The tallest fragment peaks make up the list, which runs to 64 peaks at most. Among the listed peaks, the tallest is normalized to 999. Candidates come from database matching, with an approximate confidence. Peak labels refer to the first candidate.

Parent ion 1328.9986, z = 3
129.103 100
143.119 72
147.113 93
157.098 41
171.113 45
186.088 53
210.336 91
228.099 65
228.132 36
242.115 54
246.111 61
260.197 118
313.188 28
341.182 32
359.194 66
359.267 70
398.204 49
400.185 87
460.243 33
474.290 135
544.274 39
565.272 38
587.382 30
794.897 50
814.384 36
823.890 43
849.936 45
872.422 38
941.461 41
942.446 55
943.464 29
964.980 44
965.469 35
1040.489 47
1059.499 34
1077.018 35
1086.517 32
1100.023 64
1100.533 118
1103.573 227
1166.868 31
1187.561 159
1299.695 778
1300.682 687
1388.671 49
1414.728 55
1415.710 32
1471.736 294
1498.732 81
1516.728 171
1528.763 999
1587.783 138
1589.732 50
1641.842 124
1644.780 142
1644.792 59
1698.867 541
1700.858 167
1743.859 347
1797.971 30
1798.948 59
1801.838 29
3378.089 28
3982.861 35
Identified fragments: y1 at 147.113, y2 at 260.197, y3 at 359.267, y4 at 474.290, y5 at 587.382, y10 at 1103.573, y12 at 1299.695, y13 at 1414.728, y14 at 1471.736, y15 at 1528.763, y16 at 1641.842, y17 at 1698.867, y17++ at 849.936, y18 at 1797.971, b3 at 246.111, b4 at 359.194, b5 at 460.243, b10 at 1059.499, b11 at 1187.561, b14 at 1516.728, b15 at 1587.783, b16 at 1644.792, b17 at 1743.859, b17++ at 872.422, b19++ at 964.980, b31++ at 1498.732, y1-H2O at 129.103, b3-H2O at 228.099, b4-H2O at 341.182, b16-NH3++ at 814.384, internal AV-CO at 143.119, internal GV at 157.098, internal AV at 171.113, internal GQ at 186.088
Call: SGTLTYEAVHQLSEAGVGQSTAVGIGGDPVNGTN[-17.0265]FIDVLK
Chance of being right: 0.40
Other contenders: SGTLTYEAVHQLSEAGVGQSTAVGIGGDPVN[-17.0265]GTNFIDVLK (0.30)
The doubt is over which residue is modified.
Neutral mass: 3983.974 Da

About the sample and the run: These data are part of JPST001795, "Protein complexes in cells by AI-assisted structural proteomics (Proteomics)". organism=Bacillus subtilis subsp. subtilis str. 168. Sample details: strain: 168. For digestion, trypsin was used. The spectra were recorded on Q Exactive.